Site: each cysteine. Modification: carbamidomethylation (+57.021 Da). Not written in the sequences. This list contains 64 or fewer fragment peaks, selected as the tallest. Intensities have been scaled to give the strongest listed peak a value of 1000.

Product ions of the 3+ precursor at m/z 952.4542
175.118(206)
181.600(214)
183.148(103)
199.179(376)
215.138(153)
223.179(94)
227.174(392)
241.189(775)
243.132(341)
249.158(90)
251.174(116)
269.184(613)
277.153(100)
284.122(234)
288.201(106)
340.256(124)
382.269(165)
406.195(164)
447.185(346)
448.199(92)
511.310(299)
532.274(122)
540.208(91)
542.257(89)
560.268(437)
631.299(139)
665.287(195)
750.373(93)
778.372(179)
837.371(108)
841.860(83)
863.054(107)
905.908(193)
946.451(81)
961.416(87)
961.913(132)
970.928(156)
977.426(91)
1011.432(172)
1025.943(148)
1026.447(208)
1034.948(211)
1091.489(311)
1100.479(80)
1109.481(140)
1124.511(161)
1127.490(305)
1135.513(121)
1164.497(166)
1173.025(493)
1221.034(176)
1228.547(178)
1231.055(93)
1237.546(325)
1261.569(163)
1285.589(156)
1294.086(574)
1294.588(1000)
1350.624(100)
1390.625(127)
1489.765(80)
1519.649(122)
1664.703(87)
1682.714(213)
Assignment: [Acetyl]-LLLEYLEEKYEEHLYERDEGDK (confidence 75%) or another sequence or form (confidence 25%)
Precursor neutral mass: 2854.341 Da
Annotation: 199.179 internal LL-CO | 215.138 internal LE-CO | 227.174 internal LL | 241.189 a2 | 243.132 internal LE | 249.158 internal YL-CO | 251.174 b2-H2O | 269.184 b2 | 277.153 internal YL | 382.269 b3 | 406.195 internal LEY | 448.199 y4 | 511.310 b4 | 841.860 y13^2+ | 863.054 y20^3+ | 905.908 y14^2+ | 946.451 p-H2O^3+ | 961.416 y15-H2O^2+ | 961.913 y15-NH3^2+ | 1011.432 y8 | 1025.943 y16-H2O^2+ | 1026.447 y16-NH3^2+ | 1034.948 y16^2+ | 1091.489 y17^2+ | 1124.511 y9 | 1164.497 y18-NH3^2+ | 1173.025 y18^2+ | 1228.547 y19-H2O^2+ | 1237.546 y19^2+ | 1261.569 y10 | 1294.086 y20^2+ | 1294.588 y20^2+ 13C | 1350.624 y21^2+ | 1390.625 y11 | 1519.649 y12 | 1664.703 y13-H2O | 1682.714 y13

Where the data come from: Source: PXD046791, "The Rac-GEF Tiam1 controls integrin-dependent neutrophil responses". Organism: Mus musculus. Recorded for this sample: material: neutrophils; treatment: fMLP; bait GST-Rac1-G15A; extract: GST-Rac1-G15A pull-down, high-pH reversed-phase fractions. Proteins were digested with trypsin. Acquisition details: instrument Orbitrap Fusion Lumos, fragmentation HCD.